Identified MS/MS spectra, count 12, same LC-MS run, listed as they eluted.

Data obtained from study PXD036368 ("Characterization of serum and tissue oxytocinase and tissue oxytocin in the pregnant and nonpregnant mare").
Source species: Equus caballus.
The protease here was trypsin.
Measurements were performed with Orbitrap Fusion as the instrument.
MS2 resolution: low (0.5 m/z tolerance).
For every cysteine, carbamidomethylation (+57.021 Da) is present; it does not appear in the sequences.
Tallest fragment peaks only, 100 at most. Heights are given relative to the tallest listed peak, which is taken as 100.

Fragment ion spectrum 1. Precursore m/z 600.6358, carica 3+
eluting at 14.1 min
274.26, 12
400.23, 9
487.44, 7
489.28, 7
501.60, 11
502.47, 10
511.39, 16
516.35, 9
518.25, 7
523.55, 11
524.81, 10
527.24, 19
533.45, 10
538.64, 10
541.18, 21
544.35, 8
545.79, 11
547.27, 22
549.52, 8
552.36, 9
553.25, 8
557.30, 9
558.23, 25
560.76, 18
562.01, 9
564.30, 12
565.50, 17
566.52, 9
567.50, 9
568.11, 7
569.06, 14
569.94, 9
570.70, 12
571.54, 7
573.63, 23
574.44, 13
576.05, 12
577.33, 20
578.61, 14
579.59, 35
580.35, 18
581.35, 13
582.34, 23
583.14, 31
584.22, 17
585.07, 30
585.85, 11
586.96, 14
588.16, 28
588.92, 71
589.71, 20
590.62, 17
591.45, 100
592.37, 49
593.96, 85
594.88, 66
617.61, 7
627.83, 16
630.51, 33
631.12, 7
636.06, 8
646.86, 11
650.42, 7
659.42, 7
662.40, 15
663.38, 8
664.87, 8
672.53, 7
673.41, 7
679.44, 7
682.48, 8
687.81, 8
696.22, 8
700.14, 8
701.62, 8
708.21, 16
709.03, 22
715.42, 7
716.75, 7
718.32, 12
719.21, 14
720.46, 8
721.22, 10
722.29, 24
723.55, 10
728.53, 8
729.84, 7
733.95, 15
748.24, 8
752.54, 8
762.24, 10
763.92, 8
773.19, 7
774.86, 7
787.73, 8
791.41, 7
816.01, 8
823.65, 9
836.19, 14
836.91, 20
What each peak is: y3 +PKR (400.23), y4 +F (547.27), y5 +D (662.40), y8²⁺ +DTV (489.28), y11²⁺ +PAN (630.51), y12²⁺ +D (687.81), y13²⁺ +E (752.54), b5 (541.18), y5 M+1 (663.38)
Best match: KPAEDPANDTVDFPKR (prob. 99%)
Mods: none | Share of listed intensity explained: 8%

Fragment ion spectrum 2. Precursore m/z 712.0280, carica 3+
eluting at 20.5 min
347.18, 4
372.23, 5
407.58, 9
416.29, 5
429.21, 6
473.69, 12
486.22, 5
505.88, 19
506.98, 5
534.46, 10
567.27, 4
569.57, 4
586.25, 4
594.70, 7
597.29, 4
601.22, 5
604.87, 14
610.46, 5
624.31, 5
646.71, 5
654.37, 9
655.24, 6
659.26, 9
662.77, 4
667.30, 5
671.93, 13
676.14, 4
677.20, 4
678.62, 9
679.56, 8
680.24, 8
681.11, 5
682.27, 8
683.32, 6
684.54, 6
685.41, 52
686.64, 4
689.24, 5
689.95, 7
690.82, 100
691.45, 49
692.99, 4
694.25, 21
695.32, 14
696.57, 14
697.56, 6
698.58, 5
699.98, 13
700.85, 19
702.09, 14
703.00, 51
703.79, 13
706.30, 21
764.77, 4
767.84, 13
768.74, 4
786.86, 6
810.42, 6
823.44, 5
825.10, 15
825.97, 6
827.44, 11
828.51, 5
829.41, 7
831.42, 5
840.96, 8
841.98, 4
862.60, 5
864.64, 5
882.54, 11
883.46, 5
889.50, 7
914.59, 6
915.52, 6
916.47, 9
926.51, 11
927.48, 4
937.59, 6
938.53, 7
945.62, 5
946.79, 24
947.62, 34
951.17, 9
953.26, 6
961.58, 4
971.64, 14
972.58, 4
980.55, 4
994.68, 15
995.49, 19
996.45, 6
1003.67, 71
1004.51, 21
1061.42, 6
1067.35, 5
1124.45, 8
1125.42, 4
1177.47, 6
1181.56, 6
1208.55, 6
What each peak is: y8 (946.79), y10²⁺ +M(ox)D (604.87), y11²⁺ +V (654.37), y13²⁺ +IL (767.84), y14²⁺ +D (825.10), y15²⁺ +D (882.54), y17²⁺ +LE (1003.67), b16²⁺ (951.17), b17²⁺ or y17-H2O²⁺ (994.68), precursor-H2O³⁺ (706.30)
Best match: KLEDDILVM(ox)DDQNNKLSK (prob. 99%)
Mods: oxidation on M9 | Share of listed intensity explained: 18%

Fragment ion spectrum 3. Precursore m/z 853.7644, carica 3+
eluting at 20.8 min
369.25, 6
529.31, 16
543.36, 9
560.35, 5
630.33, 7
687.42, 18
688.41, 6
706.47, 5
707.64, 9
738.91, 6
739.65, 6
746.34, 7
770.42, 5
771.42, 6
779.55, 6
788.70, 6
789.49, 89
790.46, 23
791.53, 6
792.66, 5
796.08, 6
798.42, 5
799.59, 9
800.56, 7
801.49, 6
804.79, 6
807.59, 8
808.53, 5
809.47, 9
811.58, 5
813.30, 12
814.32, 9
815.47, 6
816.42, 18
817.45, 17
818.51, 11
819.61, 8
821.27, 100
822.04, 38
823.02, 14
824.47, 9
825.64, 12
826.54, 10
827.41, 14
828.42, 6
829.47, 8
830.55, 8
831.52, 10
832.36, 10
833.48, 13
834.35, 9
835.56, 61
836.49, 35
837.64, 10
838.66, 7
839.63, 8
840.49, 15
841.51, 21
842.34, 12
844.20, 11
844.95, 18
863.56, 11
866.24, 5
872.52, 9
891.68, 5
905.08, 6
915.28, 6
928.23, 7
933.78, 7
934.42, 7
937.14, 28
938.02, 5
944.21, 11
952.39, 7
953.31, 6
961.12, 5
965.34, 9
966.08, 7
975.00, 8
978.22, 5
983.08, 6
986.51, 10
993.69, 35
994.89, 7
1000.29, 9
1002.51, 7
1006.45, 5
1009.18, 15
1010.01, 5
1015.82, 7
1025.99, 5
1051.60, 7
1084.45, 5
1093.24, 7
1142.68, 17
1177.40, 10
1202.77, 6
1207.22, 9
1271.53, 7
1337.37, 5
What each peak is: y5 (543.36), y6 +S (630.33), y7 +G (687.42), y10 +SVE (1002.51), b8 (841.51), b17²⁺ (872.52), b18²⁺ +E (937.14), b20²⁺ +GS (1009.18), b22²⁺ +PA (1093.24), b23²⁺ +V (1142.68), b24²⁺ +E (1207.22), y8-H2O (798.42), y16-H2O²⁺ (807.59), b8-NH3 (824.47), b17-H2O²⁺ (863.56), y8 or y16²⁺ (816.42), y7 M+1 (688.41), b8 M+1 (842.34)
Best match: SSQLTKPVSGQEVSESVEGSPAVEK (prob. 90%)
Mods: none | Share of listed intensity explained: 18%

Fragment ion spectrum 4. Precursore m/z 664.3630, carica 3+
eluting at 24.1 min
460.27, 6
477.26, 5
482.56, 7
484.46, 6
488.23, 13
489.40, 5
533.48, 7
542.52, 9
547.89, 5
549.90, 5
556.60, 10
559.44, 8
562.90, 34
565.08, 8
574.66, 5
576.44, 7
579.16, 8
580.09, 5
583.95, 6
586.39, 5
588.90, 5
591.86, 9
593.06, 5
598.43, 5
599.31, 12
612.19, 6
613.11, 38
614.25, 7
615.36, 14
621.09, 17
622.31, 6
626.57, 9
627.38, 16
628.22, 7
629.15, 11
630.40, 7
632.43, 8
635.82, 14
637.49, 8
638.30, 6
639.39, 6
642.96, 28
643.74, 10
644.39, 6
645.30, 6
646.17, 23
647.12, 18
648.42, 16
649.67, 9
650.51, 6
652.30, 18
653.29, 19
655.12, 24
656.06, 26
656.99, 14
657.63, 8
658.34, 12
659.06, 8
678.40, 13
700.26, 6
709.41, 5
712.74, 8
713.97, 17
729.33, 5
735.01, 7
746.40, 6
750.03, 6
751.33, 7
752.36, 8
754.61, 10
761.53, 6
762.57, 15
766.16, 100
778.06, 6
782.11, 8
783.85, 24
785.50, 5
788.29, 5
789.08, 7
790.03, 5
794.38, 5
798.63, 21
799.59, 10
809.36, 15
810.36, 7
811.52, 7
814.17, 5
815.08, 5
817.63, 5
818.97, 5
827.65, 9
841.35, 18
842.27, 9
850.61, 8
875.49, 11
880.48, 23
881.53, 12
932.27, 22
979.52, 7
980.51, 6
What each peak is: y4 (488.23), y7 +FSS (809.36), y8 +A (880.48), y9 +V (979.52), y14²⁺ (754.61), y16²⁺ +NK (875.49), y17²⁺ +I (932.27), b10²⁺ (556.60), b11²⁺ +A (591.86), y4 M+1 (489.40), y7 M+1 (810.36), y8 M+1 (881.53)
Best match: KINKPGNM(ox)IVAFSSLAER (prob. 98%)
Mods: oxidation on M8 | Share of listed intensity explained: 13%

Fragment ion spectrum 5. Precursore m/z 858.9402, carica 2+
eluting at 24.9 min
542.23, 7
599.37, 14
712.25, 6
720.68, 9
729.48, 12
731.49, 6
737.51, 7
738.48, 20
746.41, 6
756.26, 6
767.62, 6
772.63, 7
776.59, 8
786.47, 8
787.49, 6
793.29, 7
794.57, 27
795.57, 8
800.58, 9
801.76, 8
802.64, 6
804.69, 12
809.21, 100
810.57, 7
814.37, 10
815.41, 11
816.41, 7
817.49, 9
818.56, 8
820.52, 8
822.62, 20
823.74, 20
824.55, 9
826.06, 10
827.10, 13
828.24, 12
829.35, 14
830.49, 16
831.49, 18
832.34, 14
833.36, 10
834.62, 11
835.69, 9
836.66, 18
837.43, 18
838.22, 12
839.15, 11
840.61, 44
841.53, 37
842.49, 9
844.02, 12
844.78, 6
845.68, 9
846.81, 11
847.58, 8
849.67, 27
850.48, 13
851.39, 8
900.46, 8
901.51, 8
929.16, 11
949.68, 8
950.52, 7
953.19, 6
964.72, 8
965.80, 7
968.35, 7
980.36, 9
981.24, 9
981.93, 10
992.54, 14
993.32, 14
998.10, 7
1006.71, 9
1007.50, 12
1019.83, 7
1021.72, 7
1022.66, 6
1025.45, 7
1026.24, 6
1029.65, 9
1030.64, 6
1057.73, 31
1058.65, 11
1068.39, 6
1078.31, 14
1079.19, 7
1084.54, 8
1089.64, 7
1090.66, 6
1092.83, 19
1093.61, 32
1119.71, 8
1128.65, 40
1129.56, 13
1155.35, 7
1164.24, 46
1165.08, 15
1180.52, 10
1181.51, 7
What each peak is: y6 (794.57), y8 +EG (980.36), y9 +L (1093.61), y10 +S (1180.52), y13²⁺ +TGH (738.48), b7 (737.51), y6 M+1 (795.57), y10 M+1 (1181.51)
Best match: IQTGHSLEGCFQVIK (prob. 90%)
Mods: only the fixed ones | Share of listed intensity explained: 10%

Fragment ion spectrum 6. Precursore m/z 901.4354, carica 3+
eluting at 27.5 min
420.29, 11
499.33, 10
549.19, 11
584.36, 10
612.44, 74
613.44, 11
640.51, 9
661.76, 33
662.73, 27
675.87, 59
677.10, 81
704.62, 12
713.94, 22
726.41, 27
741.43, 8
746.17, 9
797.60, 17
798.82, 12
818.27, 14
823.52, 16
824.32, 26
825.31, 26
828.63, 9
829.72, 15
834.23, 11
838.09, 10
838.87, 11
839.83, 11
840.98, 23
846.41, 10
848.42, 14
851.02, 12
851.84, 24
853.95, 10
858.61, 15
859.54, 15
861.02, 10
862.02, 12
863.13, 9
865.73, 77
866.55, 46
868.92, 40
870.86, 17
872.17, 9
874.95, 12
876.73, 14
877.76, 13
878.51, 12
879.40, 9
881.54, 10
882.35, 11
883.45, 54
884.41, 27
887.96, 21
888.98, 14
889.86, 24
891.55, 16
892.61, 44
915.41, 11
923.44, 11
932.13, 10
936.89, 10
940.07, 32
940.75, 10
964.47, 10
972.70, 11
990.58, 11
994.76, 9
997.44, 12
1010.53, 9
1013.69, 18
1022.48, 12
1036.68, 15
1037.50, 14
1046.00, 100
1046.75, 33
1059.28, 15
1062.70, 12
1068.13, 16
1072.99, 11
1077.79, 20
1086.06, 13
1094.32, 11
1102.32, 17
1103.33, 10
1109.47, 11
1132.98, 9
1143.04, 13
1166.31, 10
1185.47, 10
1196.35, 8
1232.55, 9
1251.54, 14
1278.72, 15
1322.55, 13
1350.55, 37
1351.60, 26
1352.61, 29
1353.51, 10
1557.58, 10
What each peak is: y4 (420.29), y5 +E (549.19), y7 +FQ (824.32), y8 +V (923.44), y12 (1350.55), y12²⁺ (675.87), y13²⁺ +T (726.41), y15²⁺ +SE (834.23), y19²⁺ (997.44), y20²⁺ +P (1046.00), b5 (499.33), b6 +L (612.44), b9 +PGG (823.52), b13 (1251.54), b14 +T (1352.61), b19²⁺ (940.07), b20²⁺ +F (1013.69), b25²⁺ (1278.72), b14²⁺ or y6 (677.10), b23²⁺ or y23-H2O²⁺ (1185.47), b6 M+1 (613.44), y12 M+1 (1351.60), b14 M+1 (1353.51)
Best match: RASAILPGGPDSETPSNEVFQESGEK (prob. 98%)
Mods: none | Share of listed intensity explained: 34%

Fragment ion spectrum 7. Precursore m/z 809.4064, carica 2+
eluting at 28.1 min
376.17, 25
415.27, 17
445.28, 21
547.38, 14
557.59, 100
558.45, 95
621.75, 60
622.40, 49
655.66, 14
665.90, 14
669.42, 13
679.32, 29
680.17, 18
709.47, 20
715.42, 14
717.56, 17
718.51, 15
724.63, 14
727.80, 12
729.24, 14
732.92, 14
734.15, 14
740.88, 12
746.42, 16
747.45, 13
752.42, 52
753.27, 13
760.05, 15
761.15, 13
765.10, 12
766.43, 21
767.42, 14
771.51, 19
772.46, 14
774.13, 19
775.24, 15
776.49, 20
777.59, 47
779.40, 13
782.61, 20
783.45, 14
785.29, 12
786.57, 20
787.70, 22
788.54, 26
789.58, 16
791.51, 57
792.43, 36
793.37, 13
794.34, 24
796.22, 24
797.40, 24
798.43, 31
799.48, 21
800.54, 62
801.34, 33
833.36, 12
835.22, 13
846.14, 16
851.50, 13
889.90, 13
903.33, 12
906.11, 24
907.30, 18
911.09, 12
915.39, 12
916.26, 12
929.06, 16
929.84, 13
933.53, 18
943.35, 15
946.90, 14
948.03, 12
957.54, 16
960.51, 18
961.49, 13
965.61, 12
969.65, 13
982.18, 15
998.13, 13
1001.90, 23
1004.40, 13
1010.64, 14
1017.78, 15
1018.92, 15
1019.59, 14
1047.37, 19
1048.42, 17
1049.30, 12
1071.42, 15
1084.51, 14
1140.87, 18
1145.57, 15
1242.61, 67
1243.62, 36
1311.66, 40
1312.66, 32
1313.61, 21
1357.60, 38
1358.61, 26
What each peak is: y5 (547.38), y7 +AV (717.56), y11 (1145.57), y12 +P (1242.61), y12²⁺ (621.75), y13 +D (1357.60), b3 +LM(ox)D (376.17), b10 (1071.42), a4 (445.28), precursor-H2O²⁺ (800.54), y12 M+1 (1243.62)
Best match: LM(ox)DPPSDEAVSLSIK (prob. 99%)
Mods: oxidation on M2 | Share of listed intensity explained: 17%

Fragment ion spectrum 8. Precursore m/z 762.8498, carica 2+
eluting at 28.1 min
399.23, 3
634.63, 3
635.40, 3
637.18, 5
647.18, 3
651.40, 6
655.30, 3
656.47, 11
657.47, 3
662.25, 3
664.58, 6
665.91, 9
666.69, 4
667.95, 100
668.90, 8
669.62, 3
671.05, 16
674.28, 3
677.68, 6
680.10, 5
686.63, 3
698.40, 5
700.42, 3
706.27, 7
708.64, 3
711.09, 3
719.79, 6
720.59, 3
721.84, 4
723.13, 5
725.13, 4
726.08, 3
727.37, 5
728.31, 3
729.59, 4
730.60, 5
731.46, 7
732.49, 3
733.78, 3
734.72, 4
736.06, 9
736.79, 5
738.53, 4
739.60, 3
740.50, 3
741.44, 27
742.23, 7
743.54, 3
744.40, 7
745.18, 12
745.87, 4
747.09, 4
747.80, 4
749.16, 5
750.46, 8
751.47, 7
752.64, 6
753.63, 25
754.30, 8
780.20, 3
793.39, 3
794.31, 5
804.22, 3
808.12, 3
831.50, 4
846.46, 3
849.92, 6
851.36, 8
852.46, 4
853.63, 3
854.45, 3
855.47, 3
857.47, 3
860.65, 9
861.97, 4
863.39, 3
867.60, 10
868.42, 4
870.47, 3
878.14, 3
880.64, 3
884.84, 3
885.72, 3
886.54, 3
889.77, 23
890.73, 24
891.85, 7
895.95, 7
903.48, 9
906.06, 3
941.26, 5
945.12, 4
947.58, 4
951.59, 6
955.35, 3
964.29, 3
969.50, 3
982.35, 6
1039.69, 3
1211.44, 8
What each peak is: y5 (651.40), y7 +SL (851.36), y10 +DNM (1211.44), y11²⁺ +E (671.05), b6 (674.28), precursor-H2O²⁺ (753.63), y7 M+1 (852.46)
Best match: ALEDNMSLDEIM(ox)K (prob. 90%)
Mods: oxidation on M12 | Share of listed intensity explained: 11%

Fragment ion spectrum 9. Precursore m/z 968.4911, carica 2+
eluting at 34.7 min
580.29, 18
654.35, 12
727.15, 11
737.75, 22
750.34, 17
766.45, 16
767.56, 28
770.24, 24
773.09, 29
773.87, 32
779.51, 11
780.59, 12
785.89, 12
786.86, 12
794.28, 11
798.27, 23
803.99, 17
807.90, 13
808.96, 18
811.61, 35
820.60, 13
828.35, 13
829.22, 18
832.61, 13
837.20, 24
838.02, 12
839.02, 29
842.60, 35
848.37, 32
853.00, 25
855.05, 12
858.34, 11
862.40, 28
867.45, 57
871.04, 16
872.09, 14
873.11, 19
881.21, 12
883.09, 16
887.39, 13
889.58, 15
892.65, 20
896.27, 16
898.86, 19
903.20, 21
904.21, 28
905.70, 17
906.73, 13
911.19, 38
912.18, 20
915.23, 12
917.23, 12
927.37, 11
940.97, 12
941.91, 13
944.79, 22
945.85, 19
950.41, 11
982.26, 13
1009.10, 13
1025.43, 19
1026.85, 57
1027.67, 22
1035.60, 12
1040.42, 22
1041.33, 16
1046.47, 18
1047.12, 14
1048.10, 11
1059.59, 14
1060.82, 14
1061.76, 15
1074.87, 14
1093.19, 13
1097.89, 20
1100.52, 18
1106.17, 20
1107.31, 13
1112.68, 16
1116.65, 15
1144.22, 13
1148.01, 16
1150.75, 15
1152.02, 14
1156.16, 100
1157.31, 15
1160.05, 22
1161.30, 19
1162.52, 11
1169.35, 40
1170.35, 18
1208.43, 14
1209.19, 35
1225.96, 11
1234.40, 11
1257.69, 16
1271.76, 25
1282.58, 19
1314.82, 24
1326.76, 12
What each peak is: y6 (580.29), y9 +PM(ox)S (911.19), y10 +E (1040.42), y11 +E (1169.35), y12 +I (1282.58), b6 (654.35), b7 +I (767.56), b9 +EE (1025.43), b7-NH3 (750.34), y9 M+1 (912.18), y10 M+1 (1041.33), y11 M+1 (1170.35)
Best match: VVNVEIIEEPM(ox)SYVGGGK (prob. 90%)
Mods: oxidation on M11 | Share of listed intensity explained: 14%

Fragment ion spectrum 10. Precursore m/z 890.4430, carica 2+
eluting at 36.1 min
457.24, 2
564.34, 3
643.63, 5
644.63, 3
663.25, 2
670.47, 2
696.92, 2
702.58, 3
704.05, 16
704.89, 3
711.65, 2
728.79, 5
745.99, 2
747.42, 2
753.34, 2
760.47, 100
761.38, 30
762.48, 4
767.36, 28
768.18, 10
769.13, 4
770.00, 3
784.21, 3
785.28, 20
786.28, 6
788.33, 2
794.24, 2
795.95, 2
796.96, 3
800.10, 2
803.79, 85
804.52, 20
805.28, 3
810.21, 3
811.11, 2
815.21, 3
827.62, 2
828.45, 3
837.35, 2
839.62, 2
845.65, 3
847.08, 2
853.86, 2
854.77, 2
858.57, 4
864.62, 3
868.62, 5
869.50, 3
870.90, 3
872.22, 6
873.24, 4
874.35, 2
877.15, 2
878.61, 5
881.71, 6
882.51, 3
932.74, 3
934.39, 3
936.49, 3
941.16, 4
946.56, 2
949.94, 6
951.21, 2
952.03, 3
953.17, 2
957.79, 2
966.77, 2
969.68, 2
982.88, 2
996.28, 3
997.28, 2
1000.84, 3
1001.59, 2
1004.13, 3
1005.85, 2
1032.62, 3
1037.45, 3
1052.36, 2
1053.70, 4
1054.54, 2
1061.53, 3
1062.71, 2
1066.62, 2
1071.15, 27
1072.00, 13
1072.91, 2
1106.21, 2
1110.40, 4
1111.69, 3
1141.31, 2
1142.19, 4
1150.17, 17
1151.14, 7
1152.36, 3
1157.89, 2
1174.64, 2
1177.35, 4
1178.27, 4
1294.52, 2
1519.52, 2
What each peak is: y9 (1110.40), y11 +AL (1294.52), y14²⁺ +PGA (760.47), b7 (670.47), b8-NH3 (767.36), b8-NH3 M+1 (768.18)
Best match: FIPGAALNAM(ox)VEM(ox)LDR (prob. 85%)
Mods: oxidation on M10 and oxidation on M13 | Share of listed intensity explained: 23%

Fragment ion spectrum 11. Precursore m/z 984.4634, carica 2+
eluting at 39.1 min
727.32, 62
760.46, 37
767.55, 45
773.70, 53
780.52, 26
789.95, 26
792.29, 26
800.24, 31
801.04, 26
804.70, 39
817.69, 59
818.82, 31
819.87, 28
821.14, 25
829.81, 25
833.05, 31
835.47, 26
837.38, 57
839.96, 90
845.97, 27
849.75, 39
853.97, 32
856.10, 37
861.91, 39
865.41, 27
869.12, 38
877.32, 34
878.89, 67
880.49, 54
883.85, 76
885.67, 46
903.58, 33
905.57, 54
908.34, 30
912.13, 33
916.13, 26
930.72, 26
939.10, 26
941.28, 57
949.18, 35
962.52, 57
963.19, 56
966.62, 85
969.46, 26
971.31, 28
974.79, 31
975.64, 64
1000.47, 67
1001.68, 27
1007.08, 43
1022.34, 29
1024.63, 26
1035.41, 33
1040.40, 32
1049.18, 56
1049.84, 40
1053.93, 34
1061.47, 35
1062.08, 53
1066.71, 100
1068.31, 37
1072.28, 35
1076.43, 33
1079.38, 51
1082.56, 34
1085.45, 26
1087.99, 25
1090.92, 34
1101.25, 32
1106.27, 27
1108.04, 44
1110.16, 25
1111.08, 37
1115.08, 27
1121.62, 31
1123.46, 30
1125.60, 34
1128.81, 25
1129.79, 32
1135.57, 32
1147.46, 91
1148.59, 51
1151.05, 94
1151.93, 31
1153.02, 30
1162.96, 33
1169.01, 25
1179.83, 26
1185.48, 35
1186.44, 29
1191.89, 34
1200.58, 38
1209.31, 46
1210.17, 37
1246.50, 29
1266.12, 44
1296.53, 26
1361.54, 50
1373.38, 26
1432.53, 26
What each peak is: y6 (727.32), y8 +CL (1000.47), y9 +F (1147.46), y10 +V (1246.50), y11 +D (1361.54), y12 +A (1432.53), precursor-H2O²⁺ (975.64), y9 M+1 (1148.59)
Best match: YISATADVFCLNTYSSR (prob. 90%)
Mods: only the fixed ones | Share of listed intensity explained: 11%

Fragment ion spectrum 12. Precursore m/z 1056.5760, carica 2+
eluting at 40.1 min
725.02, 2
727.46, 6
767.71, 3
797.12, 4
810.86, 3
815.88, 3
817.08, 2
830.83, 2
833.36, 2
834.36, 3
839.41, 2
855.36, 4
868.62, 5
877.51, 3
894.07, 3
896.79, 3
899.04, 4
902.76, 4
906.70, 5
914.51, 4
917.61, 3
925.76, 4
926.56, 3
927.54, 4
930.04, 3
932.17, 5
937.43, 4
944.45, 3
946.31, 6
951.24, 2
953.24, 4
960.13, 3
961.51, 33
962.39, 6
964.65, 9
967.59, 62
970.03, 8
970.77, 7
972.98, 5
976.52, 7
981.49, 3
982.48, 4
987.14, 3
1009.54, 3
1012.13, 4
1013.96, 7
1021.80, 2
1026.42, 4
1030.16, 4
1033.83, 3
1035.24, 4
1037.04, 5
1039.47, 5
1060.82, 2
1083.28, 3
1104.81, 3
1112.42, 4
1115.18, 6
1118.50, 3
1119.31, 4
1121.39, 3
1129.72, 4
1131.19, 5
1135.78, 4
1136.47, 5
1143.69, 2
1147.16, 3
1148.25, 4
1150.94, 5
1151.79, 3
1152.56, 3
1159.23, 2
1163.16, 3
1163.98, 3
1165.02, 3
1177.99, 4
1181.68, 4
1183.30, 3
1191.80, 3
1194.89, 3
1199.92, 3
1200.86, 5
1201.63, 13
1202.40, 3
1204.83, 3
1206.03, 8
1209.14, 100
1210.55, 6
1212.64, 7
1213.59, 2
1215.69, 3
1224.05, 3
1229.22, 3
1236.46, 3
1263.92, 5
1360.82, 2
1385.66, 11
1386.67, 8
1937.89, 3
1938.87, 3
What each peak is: y9 (1033.83), y10 +A (1104.81), y11 +S (1191.80), y13 +PP (1385.66), b7 (727.46), y13 M+1 (1386.67)
Best match: GISSRPEPPSAAILAVYLDR (prob. 90%)
Mods: none | Share of listed intensity explained: 6%